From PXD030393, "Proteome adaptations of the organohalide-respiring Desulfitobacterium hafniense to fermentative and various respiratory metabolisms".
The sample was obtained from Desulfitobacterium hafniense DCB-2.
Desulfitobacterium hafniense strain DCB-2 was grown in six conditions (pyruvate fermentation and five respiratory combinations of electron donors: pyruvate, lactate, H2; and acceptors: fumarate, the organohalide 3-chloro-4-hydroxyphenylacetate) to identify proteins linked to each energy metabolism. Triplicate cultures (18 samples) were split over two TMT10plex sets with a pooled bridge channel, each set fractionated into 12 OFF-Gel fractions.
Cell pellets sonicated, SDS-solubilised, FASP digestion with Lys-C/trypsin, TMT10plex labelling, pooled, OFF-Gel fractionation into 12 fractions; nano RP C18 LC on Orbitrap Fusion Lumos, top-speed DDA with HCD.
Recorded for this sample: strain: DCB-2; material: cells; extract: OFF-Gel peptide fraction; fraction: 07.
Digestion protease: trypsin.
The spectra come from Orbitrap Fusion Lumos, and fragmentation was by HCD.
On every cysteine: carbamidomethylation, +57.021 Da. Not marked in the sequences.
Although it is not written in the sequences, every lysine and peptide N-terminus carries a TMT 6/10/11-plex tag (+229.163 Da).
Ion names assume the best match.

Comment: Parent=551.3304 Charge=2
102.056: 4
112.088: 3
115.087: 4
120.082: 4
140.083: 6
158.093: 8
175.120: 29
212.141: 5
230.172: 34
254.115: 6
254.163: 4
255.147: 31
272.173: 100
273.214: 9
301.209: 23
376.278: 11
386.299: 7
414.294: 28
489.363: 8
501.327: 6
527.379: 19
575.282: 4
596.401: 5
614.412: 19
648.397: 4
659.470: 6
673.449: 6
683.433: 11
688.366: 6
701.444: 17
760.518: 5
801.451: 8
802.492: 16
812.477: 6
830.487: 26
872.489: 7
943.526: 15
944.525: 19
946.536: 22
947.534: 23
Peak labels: y1 +R = 175.12, y2 +P = 272.17, y5 +SSE = 575.28, y6 +L = 688.37, y7 +L = 801.45, b1 +A = 301.21, b2 +L = 414.29, b3 +L = 527.38, b4 +S = 614.41, b5 +S = 701.44, b6 +E = 830.49, y1-17 = 158.09, y2-18 = 254.16, y2-17 = 255.15, b4-18 = 596.40, b5-18 = 683.43, b6-18 = 812.48, a1 = 273.21, a2 = 386.30, a5 = 673.45, a6 = 802.49, imm. E = 102.06, imm. R-17 = 112.09, intact tag = 230.17
Best candidate: ALLSSEPR
Match confidence: very high
Alternative assignments: none found
Modifications: only the fixed ones
Molecular formula: C45[13C]4H85N12[15N]O15
Calculated mass: 1100.6393 Da
Backbone bonds with an ion: 7 of 7
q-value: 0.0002
Source protein: Stage 0 sporulation protein A homolog (Dhaf_0100, B8FY64)
Position in protein: 32-39
Species: Desulfitobacterium hafniense
Order not shown by the fragments: none